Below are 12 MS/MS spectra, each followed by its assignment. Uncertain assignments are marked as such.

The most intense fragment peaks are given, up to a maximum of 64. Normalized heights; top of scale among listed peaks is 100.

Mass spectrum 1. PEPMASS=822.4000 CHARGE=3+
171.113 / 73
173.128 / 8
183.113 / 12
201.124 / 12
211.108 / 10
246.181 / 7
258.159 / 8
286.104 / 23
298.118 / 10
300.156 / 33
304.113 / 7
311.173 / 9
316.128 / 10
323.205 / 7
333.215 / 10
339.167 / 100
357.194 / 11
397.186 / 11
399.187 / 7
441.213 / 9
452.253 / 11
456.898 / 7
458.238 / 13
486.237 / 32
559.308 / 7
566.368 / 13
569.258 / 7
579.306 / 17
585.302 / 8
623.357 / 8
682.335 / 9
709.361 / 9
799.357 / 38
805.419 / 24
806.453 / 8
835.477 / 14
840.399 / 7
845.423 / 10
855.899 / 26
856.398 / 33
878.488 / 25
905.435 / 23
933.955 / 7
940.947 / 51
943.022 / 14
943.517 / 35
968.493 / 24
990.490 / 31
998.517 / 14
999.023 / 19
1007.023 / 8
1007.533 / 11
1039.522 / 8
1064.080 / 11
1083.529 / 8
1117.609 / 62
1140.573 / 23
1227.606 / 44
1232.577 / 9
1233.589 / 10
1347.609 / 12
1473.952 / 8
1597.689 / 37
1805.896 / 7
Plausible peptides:
  GLEWVAVISYDGSN[Deamidated]KYYADSVK (prob. 0.99)
Mods: deamidation on N14; Explained intensity: 40%
Fragment assignments: b2 = 171.113, y17++ = 940.947, y14++ = 799.357, y14 = 1597.689, b3 = 300.156, y15++ iso1 = 856.398, b4 = 486.237, y18++ = 990.490, y15++ = 855.899, y16++ = 905.435, a4 = 458.238, y12 = 1347.609, WVA internal = 357.194, y3 = 333.215, y11 iso1 = 1233.589, y11 = 1232.577, y6 = 682.335, y19++ = 1083.529, b5 = 585.302, y2 = 246.181

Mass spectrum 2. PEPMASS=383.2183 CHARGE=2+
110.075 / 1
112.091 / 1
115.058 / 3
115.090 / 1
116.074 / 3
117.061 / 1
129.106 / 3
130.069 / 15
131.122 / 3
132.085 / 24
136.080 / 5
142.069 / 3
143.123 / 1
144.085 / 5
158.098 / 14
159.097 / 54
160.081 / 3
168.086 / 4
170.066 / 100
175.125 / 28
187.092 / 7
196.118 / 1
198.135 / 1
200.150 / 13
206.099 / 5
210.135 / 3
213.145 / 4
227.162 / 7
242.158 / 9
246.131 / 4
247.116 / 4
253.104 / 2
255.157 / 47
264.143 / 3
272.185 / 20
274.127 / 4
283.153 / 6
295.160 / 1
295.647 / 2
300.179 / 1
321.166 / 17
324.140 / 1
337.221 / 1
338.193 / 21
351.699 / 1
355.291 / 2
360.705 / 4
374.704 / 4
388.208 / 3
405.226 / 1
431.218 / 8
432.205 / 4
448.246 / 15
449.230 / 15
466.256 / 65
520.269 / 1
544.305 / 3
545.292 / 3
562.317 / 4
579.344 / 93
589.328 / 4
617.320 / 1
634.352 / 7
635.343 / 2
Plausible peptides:
  EGIKYR (prob. 0.60)
Fragment assignments: parent-NH3++ = 374.704

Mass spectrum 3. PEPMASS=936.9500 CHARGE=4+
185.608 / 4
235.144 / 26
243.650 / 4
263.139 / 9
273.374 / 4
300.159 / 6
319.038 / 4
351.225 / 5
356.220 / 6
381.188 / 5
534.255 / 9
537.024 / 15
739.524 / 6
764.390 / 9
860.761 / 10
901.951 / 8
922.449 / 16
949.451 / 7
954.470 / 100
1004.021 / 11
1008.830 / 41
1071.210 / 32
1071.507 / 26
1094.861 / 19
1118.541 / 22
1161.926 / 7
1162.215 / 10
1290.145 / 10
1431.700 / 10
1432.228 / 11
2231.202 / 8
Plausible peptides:
  YVEAAWYPWWEQQ[Deamidated]GFFKPEYGRPNVSAANPR (prob. 0.45)
  YVEAAWYPWWEQ[Deamidated]QGFFKPEYGRPNVSAANPR (prob. 0.40)
The peaks do not settle the modification site.
Fragment assignments for the leading candidate: a2 = 235.144, y28+++ = 1118.541, y27+++ = 1094.861, y23+++ = 922.449, y18++ = 1004.021, y22++ = 1290.145, y24++ = 1431.700, y14++ = 764.390, b2 = 263.139, b5 = 534.255, VEA internal = 300.159

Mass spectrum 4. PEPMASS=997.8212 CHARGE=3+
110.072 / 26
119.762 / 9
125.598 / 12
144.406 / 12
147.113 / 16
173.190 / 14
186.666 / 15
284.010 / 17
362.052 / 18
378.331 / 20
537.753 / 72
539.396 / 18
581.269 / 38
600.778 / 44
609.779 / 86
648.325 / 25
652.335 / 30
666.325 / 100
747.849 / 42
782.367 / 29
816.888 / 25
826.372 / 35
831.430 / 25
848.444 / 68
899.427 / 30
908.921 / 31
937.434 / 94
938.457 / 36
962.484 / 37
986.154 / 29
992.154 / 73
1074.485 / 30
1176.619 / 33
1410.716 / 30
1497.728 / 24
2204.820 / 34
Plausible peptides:
  TSSRNDYIHSGLYSSFTLNSLNSSNVK (prob. 0.90)
Mods: none; Explained intensity: 75%
Fragment assignments: b12++ = 666.325, b8 = 937.434, b11++ = 609.779, parent-NH3+++ = 992.154, b9++ = 537.753, y8 = 848.444, b11-H2O++ = 600.778, b13++ = 747.849, b10++ = 581.269, y9 = 962.484, b15-NH3++ = 826.372, y11 = 1176.619, y13 = 1410.716, b16-H2O++ = 899.427, b9 = 1074.485, b14-H2O++ = 782.367, immonium H = 110.072, y8-NH3 = 831.430, y6 = 648.325, y14 = 1497.728, y1 = 147.113

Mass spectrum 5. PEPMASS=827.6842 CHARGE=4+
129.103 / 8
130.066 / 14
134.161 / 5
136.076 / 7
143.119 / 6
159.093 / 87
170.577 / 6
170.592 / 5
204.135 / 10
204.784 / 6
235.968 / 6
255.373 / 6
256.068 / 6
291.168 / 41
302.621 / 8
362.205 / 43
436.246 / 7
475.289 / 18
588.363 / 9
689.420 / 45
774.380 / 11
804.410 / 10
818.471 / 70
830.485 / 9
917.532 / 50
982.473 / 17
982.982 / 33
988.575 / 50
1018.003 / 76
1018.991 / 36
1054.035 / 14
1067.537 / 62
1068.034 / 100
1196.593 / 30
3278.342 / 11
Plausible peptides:
  KNVDFLIAEYFEHVEEAVWAVETLIASGK (prob. 0.90)
Mods: none; Explained intensity: 79%
Fragment assignments: b18++ iso1 = 1068.034, immonium W = 159.093, b17++ = 1018.003, y8 = 818.471, b18++ = 1067.537, y10 = 988.575, y9 = 917.532, y7 = 689.420, y4 = 362.205, y3 = 291.168, b16++ iso1 = 982.982, y5 = 475.289, b16++ = 982.473, y2 = 204.135, b7 = 830.485, y6 = 588.363, y1-H2O = 129.103, immonium Y = 136.076

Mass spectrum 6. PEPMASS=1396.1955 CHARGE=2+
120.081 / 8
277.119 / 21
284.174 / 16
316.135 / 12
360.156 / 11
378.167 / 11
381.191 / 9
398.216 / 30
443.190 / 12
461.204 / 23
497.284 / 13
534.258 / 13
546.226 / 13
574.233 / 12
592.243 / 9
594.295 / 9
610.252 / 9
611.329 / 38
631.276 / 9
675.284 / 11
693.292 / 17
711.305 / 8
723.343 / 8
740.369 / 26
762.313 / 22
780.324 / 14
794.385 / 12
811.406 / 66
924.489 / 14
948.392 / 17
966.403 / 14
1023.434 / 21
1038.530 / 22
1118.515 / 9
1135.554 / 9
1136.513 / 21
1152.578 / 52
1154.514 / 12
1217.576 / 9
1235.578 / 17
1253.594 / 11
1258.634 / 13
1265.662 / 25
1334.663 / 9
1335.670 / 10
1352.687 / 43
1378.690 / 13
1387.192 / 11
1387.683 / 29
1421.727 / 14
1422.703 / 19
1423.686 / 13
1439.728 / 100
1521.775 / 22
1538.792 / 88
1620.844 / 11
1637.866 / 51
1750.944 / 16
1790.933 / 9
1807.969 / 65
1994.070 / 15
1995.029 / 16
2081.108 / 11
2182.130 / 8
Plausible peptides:
  FETTMTSWGLVVSSINNIAENVNHK (prob. 0.98)
Mods: none; Explained intensity: 84%
Fragment assignments: y13 = 1439.728, y14 = 1538.792, y7 = 811.406, y17 = 1807.969, y10 = 1152.578, y15 = 1637.866, y12 = 1352.687, y5 = 611.329, y3 = 398.216, parent-NH3++ = 1387.683, y6 = 740.369, y11 = 1265.662, b4-H2O = 461.204, y14-NH3 = 1521.775, y9 = 1038.530, b2 = 277.119, b9-H2O = 1023.434, b10-H2O = 1136.513, y13-NH3 = 1422.703, b6-H2O = 693.292, b11-H2O = 1235.578, y2 = 284.174, y16 = 1750.944, y18 = 1994.070, b8-H2O = 966.403, b7-H2O = 780.324, y8 = 924.489, y13-H2O = 1421.727, y4 = 497.284, b10 = 1154.514, y7-NH3 = 794.385, parent-H2O++ = 1387.192, y15-NH3 = 1620.844, b3 = 378.167, b11 = 1253.594, b3-H2O = 360.156, y12-NH3 = 1335.670, y10-NH3 = 1135.554, y17-NH3 = 1790.933, b5-H2O = 592.243, b12-H2O = 1334.663, b5 = 610.252, y5-NH3 = 594.295, y3-NH3 = 381.191, b6 = 711.305, y20 = 2182.130, immonium F = 120.081, y6-NH3 = 723.343

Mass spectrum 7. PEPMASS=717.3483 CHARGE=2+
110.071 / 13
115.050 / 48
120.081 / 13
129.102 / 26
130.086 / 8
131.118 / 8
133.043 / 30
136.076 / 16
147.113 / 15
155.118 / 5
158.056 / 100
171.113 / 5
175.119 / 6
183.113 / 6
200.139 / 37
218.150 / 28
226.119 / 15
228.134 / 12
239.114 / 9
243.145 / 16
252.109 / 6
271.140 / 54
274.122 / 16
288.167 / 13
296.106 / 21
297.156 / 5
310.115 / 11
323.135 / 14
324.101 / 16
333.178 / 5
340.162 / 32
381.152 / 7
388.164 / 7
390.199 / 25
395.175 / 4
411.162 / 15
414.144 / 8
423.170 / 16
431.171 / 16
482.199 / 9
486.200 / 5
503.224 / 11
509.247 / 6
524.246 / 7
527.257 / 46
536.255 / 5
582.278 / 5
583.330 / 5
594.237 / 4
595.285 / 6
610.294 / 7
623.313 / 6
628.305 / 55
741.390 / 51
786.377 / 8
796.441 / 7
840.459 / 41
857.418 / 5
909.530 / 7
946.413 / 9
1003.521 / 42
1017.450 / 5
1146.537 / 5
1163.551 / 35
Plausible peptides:
  [Carbamyl]-NIC[Carbamidomethyl]YVITHGDAK (prob. 0.99)
Mods: carbamylation on the N-terminus and carbamidomethylation on C3; Explained intensity: 73%
Fragment assignments: b1 = 158.056, y6 = 628.305, b2 = 271.140, y7 = 741.390, y5 = 527.257, y9 = 1003.521, y8 = 840.459, y2-H2O = 200.139, y10 = 1163.551, immonium C(cam) = 133.043, y2 = 218.150, y1-H2O = 129.102, y4 = 390.199, C[Carbamidomethyl]Y-CO internal = 296.106, C[Carbamidomethyl]Y internal = 324.101, C[Carbamidomethyl]YV internal = 423.170, a2 = 243.145, b3 = 431.171, immonium Y = 136.076, IC[Carbamidomethyl] internal = 274.122, THGD internal = 411.162, y1 = 147.113, immonium H = 110.071, HGD internal = 310.115, TH internal = 239.114, b3-NH3 = 414.144, y1-NH3 = 130.086, y6-H2O = 610.294, HGDA internal = 381.152, y5-H2O = 509.247, IC[Carbamidomethyl]YV internal = 536.255, y3 = 333.178, y10++ = 582.278, b4 = 594.237

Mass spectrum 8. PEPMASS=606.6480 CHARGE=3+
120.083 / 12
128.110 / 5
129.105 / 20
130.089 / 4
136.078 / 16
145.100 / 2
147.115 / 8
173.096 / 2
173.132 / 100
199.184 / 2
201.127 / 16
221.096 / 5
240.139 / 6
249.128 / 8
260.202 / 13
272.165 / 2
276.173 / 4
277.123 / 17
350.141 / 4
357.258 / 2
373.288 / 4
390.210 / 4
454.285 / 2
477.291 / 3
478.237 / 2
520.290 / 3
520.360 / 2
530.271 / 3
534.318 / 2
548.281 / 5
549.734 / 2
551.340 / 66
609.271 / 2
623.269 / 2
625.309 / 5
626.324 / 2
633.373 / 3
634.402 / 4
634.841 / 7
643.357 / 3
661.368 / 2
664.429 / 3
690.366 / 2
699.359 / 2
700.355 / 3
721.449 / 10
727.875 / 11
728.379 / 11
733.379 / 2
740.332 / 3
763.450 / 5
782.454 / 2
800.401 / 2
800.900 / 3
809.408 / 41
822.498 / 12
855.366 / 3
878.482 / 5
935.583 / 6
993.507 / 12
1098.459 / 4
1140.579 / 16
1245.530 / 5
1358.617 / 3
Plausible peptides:
  SIYGKKFDDENFILK as its M+1 isotope (prob. 0.90)
Mods: none; Explained intensity: 47%
Fragment assignments: a2 = 173.132, y1-H2O = 129.105, y9 = 1140.579, b2 = 201.127, immonium Y = 136.078, y2 = 260.202, immonium F = 120.083, y8 = 993.507, y1 = 147.115, y10++ = 634.841, y7 = 878.482, y6 = 763.450, YG internal = 221.096, y3 = 373.288, y1-NH3 = 130.089, y5 = 634.402, KF internal = 276.173, YGKK internal = 477.291, y10-NH3++ = 626.324, y4 = 520.360

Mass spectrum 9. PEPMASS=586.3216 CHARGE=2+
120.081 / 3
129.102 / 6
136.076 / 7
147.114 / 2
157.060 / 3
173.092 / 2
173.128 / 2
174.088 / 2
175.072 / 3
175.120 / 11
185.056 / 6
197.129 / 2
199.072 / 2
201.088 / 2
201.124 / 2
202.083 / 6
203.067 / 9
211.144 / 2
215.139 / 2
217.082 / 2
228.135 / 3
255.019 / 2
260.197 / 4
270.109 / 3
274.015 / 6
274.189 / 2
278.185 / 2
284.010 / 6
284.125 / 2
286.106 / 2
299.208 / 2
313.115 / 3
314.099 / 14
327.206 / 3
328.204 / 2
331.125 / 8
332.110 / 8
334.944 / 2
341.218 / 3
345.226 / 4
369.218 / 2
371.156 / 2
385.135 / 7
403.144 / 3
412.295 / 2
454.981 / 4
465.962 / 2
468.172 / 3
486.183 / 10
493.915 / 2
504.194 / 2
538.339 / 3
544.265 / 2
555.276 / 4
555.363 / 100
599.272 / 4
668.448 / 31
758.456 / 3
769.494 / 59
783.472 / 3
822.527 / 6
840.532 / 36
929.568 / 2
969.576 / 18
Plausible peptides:
  N[Deamidated]SEATLPIAVR (prob. 0.99)
Mods: deamidation on N1; Explained intensity: 76%
Fragment assignments: y5 = 555.363, y7 = 769.494, y8 = 840.532, y6 = 668.448, y9 = 969.576, b3-H2O = 314.099, y1 = 175.120, b5-H2O = 486.183, b2 = 203.067, b3 = 332.110, b4-H2O = 385.135, y8-H2O = 822.527, b2-H2O = 185.056, y3 = 345.226, b6-H2O = 599.272, b4 = 403.144, a2 = 175.072, y5-NH3 = 538.339, b5 = 504.194, AT internal = 173.092, y5++ = 278.185, TL internal = 215.139, LP internal = 211.144, y2 = 274.189, SE-H2O internal = 199.072, TL-H2O internal = 197.129, EA internal = 201.088, SE internal = 217.082

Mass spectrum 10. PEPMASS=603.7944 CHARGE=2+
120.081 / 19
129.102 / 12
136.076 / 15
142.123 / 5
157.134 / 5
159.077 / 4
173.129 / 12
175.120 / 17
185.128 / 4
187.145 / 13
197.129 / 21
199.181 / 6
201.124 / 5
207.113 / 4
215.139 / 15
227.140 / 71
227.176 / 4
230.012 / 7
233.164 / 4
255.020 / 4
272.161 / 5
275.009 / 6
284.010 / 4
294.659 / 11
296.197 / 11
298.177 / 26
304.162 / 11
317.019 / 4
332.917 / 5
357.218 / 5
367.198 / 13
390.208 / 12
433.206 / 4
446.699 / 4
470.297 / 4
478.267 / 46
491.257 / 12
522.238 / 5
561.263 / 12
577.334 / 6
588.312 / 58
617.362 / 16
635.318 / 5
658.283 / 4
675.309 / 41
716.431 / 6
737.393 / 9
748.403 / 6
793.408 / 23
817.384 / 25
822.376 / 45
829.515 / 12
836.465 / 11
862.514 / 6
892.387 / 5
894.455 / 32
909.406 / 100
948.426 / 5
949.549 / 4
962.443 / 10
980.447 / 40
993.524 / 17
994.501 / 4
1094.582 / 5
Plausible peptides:
  [Acetyl]-ALASFNQEER (prob. 0.99)
Mods: acetylation on the N-terminus; Explained intensity: 47%
Fragment assignments: y7 = 909.406, b2 = 227.140, y6 = 822.376, y5 = 675.309, y8 = 980.447, b3 = 298.177, immonium F = 120.081, y1 = 175.120, b4-H2O = 367.198, y4 = 561.263, y2 = 304.162, y8-H2O = 962.443, LA-CO internal = 157.134, LAS internal = 272.161, y7-NH3 = 892.387, y5-NH3 = 658.283, y7-NH3++ = 446.699, y3 = 433.206, LA internal = 185.128, AS internal = 159.077

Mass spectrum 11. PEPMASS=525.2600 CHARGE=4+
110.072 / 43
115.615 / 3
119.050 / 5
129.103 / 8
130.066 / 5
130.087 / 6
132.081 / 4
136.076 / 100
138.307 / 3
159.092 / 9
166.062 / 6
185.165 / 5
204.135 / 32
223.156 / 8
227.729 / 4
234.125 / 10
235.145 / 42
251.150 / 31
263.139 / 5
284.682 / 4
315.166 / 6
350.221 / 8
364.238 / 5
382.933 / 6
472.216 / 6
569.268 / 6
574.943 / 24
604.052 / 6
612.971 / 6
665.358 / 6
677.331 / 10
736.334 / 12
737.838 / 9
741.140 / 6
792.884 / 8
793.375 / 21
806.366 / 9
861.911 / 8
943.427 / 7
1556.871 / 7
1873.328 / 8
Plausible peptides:
  YVIHLWDLN[Deamidated]HEGTWEGK (prob. 0.85)
  YVIHLWDLNHEGTWEGK as its M+1 isotope (prob. 0.05)
Either deamidation, or the instrument picked a heavier isotope.
Mods: deamidation on N9; Explained intensity: 75%
Fragment assignments for the leading candidate: immonium Y = 136.076, immonium H = 110.072, a2 = 235.145, y2 = 204.135, IH internal = 251.150, y14+++ = 574.943, y13++ = 793.375, y6 = 677.331, y7 = 806.366, immonium W = 159.092, y14++ = 861.911, VIH internal = 350.221, IH-CO internal = 223.156, y1-H2O = 129.103, y8 = 943.427, y1-NH3 = 130.087, y8++ = 472.216, y3-H2O = 315.166, IHL internal = 364.238, b2 = 263.139

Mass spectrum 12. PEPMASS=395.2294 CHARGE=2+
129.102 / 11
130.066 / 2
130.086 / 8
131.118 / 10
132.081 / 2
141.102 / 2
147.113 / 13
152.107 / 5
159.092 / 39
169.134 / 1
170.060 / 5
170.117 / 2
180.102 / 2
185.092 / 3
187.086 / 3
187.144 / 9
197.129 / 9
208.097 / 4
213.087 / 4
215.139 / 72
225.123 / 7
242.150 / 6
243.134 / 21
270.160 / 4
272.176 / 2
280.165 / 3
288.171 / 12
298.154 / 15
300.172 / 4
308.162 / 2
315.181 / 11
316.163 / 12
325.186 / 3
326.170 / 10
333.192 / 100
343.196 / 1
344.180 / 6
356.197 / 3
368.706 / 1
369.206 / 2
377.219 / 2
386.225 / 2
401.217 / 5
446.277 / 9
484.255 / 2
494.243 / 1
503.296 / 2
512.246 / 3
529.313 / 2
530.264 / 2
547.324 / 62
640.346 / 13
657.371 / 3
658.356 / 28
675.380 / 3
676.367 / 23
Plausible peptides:
  LQ[Deamidated]TIWK (prob. 0.98)
Mods: deamidation on Q2; Explained intensity: 76%
Fragment assignments: y2 = 333.192, a2 = 215.139, y4 = 547.324, immonium W = 159.092, y5-H2O = 658.356, y5 = 676.367, b2 = 243.134, y1 = 147.113, y2-NH3 = 316.163, y2-H2O = 315.181, y1-H2O = 129.102, b3-H2O = 326.170, y3 = 446.277, y1-NH3 = 130.086, b2-H2O = 225.123, b3 = 344.180, TIW internal = 401.217, IW internal = 300.172, parent-H2O++ = 386.225, IW-CO internal = 272.176, Q[Deamidated]TIW internal = 530.264, y4-H2O = 529.313

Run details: This sample is of Homo sapiens origin. Digest: trypsin. Fragmentation = HCD.